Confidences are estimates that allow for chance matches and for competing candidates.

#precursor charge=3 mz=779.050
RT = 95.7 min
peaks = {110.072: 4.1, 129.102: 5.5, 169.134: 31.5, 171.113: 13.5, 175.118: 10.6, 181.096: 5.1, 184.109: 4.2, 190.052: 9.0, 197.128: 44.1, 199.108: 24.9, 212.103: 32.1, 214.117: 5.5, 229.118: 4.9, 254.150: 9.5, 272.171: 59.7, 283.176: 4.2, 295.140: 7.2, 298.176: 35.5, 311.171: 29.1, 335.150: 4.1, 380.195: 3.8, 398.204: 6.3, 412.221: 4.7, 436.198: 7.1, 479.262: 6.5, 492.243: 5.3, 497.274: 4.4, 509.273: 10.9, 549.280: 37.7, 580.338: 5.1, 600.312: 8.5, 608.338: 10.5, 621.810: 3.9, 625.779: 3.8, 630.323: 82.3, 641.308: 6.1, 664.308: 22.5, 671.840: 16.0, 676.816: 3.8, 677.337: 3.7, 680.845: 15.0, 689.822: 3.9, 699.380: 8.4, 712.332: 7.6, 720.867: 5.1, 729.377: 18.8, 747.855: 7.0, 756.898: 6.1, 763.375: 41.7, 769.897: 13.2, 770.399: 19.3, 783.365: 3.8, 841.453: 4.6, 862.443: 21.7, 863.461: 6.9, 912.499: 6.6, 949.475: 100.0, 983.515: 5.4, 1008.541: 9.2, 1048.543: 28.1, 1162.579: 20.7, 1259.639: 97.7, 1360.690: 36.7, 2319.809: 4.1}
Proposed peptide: (+42.01)-M(+15.99)EPLHKDAETAAAAAAVAAADPR [fairly high, 90%]
Mods: acetylation on the N-terminus and oxidation on M1 | Elemental formula: C98H159N29O35S | Explained intensity: 13% | Protein: Protein stum homolog (Stum, Q0VBF8) | Location: 1-23 | Taxon: Mus musculus | Neutral mass: 2334.128 Da
Assignments: {"175.12": "y1", "272.17": "y2", "600.31": "y6", "699.38": "y7", "841.45": "y9", "912.50": "y10", "983.52": "y11", "190.05": "b1", "676.82": "b12++", "712.33": "b13++", "747.86": "b14++", "783.37": "b15++", "412.22": "y9-H2O++", "110.07": "imm H"}

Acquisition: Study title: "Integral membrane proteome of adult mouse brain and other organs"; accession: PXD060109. Sample species: Mus musculus. Sample details: genotype: wild type; material: forebrain; extract: integral membrane fraction (carbonate-extracted); time: adult. Protein cleavage by trypsin.